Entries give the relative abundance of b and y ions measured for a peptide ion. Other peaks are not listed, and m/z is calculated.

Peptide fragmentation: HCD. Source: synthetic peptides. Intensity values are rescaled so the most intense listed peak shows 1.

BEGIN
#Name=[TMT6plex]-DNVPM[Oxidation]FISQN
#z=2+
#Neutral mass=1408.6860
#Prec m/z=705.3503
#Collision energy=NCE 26
| ProductMz | I(rel) | annotation |
| ---: | ---: | ---: |
| 1062.549 | 1.000 | b7 |
| 558.308 | 0.770 | b3 |
| 949.465 | 0.680 | b6 |
| 802.397 | 0.520 | b5 |
| 348.151 | 0.300 | y3 |
| 1149.581 | 0.280 | b8 |
| 852.392 | 0.220 | y7 |
| 261.119 | 0.110 | y2 |
| 461.235 | 0.110 | y4 |
| 459.240 | 0.050 | b2 |
| 133.061 | 0.040 | y1 |
END

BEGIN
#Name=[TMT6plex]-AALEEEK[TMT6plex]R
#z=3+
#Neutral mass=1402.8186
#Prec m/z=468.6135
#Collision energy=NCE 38
| ProductMz | I(rel) | annotation |
| ---: | ---: | ---: |
| 175.119 | 1.000 | y1 |
| 266.692 | 0.860 | y2(2+) |
| 372.244 | 0.400 | b2 |
| 395.735 | 0.400 | y4(2+) |
| 615.361 | 0.400 | b7(2+) |
| 614.371 | 0.380 | b4 |
| 485.328 | 0.360 | b3 |
| 331.213 | 0.290 | y3(2+) |
| 743.414 | 0.230 | b5 |
| 301.207 | 0.160 | b1 |
| 552.317 | 0.140 | y7(2+) |
| 872.456 | 0.120 | b6 |
| 460.256 | 0.110 | y5(2+) |
| 516.798 | 0.050 | y6(2+) |
END

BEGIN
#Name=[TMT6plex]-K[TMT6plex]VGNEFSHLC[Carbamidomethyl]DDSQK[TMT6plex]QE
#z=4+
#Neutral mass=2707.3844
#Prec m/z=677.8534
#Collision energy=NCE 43
| ProductMz | I(rel) | annotation |
| ---: | ---: | ---: |
| 493.805 | 1.000 | b5(2+) |
| 610.856 | 0.890 | b7(2+) |
| 567.340 | 0.660 | b6(2+) |
| 429.284 | 0.210 | b4(2+) |
| 633.377 | 0.180 | y3 |
| 679.385 | 0.140 | b8(2+) |
| 587.428 | 0.090 | b1 |
| 453.259 | 0.080 | b8(3+) |
| 848.468 | 0.080 | y5 |
| 294.218 | 0.060 | b1(2+) |
| 343.752 | 0.050 | b2(2+) |
| 761.435 | 0.050 | y4 |
| 963.494 | 0.050 | y6 |
| 1220.704 | 0.050 | b7 |
| 1238.552 | 0.050 | y8 |
| 148.060 | 0.040 | y1 |
| 372.263 | 0.040 | b3(2+) |
| 620.982 | 0.040 | b12(3+) |
| 986.604 | 0.040 | b5 |
| 1078.521 | 0.040 | y7 |
| 1133.672 | 0.040 | b6 |
| 582.640 | 0.030 | b11(3+) |
| 490.954 | 0.020 | b9(3+) |
| 686.497 | 0.020 | b2 |
| 735.927 | 0.020 | b9(2+) |
| 857.561 | 0.020 | b4 |
| 276.119 | 0.010 | y2 |
| 873.456 | 0.010 | b11(2+) |
| 1351.636 | 0.010 | y9 |
END

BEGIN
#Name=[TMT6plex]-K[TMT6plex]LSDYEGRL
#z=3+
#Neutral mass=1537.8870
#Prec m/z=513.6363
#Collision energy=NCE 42
| ProductMz | I(rel) | annotation |
| ---: | ---: | ---: |
| 451.789 | 1.000 | b4(2+) |
| 637.330 | 0.340 | y5 |
| 345.224 | 0.310 | y3 |
| 294.218 | 0.200 | b1(2+) |
| 533.321 | 0.180 | b5(2+) |
| 597.842 | 0.170 | b6(2+) |
| 626.353 | 0.150 | b7(2+) |
| 839.389 | 0.110 | y7 |
| 132.102 | 0.080 | y1 |
| 394.276 | 0.060 | b3(2+) |
| 952.473 | 0.050 | y8 |
| 350.760 | 0.040 | b2(2+) |
| 474.267 | 0.040 | y4 |
| 288.203 | 0.030 | y2 |
| 752.357 | 0.030 | y6 |
| 587.428 | 0.020 | b1 |
END

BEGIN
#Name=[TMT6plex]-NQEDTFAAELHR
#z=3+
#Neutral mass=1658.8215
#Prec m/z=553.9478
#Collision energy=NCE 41
| ProductMz | I(rel) | annotation |
| ---: | ---: | ---: |
| 716.341 | 1.000 | b4 |
| 696.379 | 0.610 | y6 |
| 175.119 | 0.580 | y1 |
| 625.342 | 0.550 | y5 |
| 472.272 | 0.490 | b2 |
| 817.389 | 0.470 | b5 |
| 425.262 | 0.360 | y3 |
| 344.213 | 0.350 | b1 |
| 601.314 | 0.300 | b3 |
| 554.305 | 0.270 | y4 |
| 843.447 | 0.180 | y7 |
| 312.178 | 0.160 | y2 |
| 964.457 | 0.070 | b6 |
| 313.174 | 0.050 | y5(2+) |
| 944.495 | 0.050 | y8 |
| 156.593 | 0.030 | y2(2+) |
| 213.135 | 0.020 | y3(2+) |
| 1035.495 | 0.020 | b7 |
| 1059.522 | 0.020 | y9 |
END

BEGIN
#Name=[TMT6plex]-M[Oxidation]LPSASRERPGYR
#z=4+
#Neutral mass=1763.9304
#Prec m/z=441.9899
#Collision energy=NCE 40
| ProductMz | I(rel) | annotation |
| ---: | ---: | ---: |
| 492.257 | 1.000 | y4 |
| 425.890 | 0.817 | y11(3+) |
| 175.119 | 0.720 | y1 |
| 377.206 | 0.488 | b1 |
| 638.331 | 0.366 | y11(2+) |
| 324.682 | 0.268 | y5(2+) |
| 395.204 | 0.207 | y3 |
| 463.585 | 0.195 | y12(3+) |
| 490.290 | 0.171 | b2 |
| 364.528 | 0.146 | y9(3+) |
| 589.805 | 0.134 | y10(2+) |
| 246.632 | 0.122 | y4(2+) |
| 389.204 | 0.098 | y6(2+) |
| 338.182 | 0.085 | y2 |
| 694.873 | 0.085 | y12(2+) |
| 311.839 | 0.073 | y7(3+) |
| 546.289 | 0.061 | y9(2+) |
| 648.358 | 0.061 | y5 |
| 510.770 | 0.049 | y8(2+) |
| 393.539 | 0.037 | y10(3+) |
| 674.374 | 0.037 | b4 |
| 340.849 | 0.024 | y8(3+) |
END

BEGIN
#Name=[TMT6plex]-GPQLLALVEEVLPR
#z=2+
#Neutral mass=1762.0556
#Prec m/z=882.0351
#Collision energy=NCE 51
| ProductMz | I(rel) | annotation |
| ---: | ---: | ---: |
| 625.387 | 1.000 | b4 |
| 512.303 | 0.930 | b3 |
| 809.508 | 0.650 | b6 |
| 738.471 | 0.540 | b5 |
| 287.192 | 0.480 | b1 |
| 175.119 | 0.460 | y1 |
| 272.172 | 0.430 | y2 |
| 922.592 | 0.180 | b7 |
| 626.387 | 0.160 | y11(2+) |
| 385.256 | 0.110 | y3 |
| 513.303 | 0.100 | y9(2+) |
| 613.367 | 0.100 | y5 |
| 384.244 | 0.080 | b2 |
| 1021.661 | 0.040 | b8 |
| 841.478 | 0.030 | y7 |
| 954.562 | 0.030 | y8 |
| 742.409 | 0.020 | y6 |
| 1025.599 | 0.020 | y9 |
| 1138.683 | 0.020 | y10 |
| 1150.703 | 0.020 | b9 |
END